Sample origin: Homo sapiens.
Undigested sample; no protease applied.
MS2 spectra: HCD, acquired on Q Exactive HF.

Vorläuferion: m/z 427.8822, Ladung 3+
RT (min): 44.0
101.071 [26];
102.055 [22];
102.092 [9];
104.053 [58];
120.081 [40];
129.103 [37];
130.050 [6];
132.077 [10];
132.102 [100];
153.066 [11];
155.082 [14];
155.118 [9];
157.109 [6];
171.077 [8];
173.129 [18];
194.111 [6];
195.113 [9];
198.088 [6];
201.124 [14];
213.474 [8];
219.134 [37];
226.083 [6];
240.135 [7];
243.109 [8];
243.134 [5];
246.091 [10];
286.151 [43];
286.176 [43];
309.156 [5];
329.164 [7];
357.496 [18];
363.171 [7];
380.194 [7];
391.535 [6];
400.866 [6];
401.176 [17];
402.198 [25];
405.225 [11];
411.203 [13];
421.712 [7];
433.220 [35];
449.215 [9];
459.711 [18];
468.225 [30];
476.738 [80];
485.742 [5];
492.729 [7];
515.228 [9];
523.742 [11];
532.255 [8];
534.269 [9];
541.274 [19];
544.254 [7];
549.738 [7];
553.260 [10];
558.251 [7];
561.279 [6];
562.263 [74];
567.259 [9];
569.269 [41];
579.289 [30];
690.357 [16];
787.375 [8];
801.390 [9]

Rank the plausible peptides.
REFEKMNQSL (confidence 99%)

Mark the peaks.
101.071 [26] imm(Q);
102.055 [22] imm(E);
102.092 [9] ?;
104.053 [58] imm(M);
120.081 [40] imm(F);
129.103 [37] ?;
130.050 [6] ?;
132.077 [10] ?;
132.102 [100] y1;
153.066 [11] ?;
155.082 [14] ?;
155.118 [9] ?;
157.109 [6] ?;
171.077 [8] ?;
173.129 [18] ?;
194.111 [6] ?;
195.113 [9] ?;
198.088 [6] ?;
201.124 [14] y2-H2O;
213.474 [8] ?;
219.134 [37] y2;
226.083 [6] ?;
240.135 [7] ?;
243.109 [8] int(NQ);
243.134 [5] ?;
246.091 [10] int(MN);
286.151 [43] b2;
286.176 [43] ?;
309.156 [5] ?;
329.164 [7] ?;
357.496 [18] ?;
363.171 [7] ?;
380.194 [7] ?;
391.535 [6] ?;
400.866 [6] ?;
401.176 [17] ?;
402.198 [25] b6-H2O++;
405.225 [11] a3;
411.203 [13] b6++;
421.712 [7] ?;
433.220 [35] b3;
449.215 [9] ?;
459.711 [18] b7-NH3++;
468.225 [30] b7++;
476.738 [80] ?;
485.742 [5] ?;
492.729 [7] ?;
515.228 [9] ?;
523.742 [11] b8-NH3++;
532.255 [8] b8++;
534.269 [9] a4;
541.274 [19] ?;
544.254 [7] b4-H2O;
549.738 [7] ?;
553.260 [10] ?;
558.251 [7] ?;
561.279 [6] ?;
562.263 [74] b4;
567.259 [9] b9-NH3++;
569.269 [41] ?;
579.289 [30] ?;
690.357 [16] b5;
787.375 [8] ?;
801.390 [9] ?

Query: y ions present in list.
y1 and y2.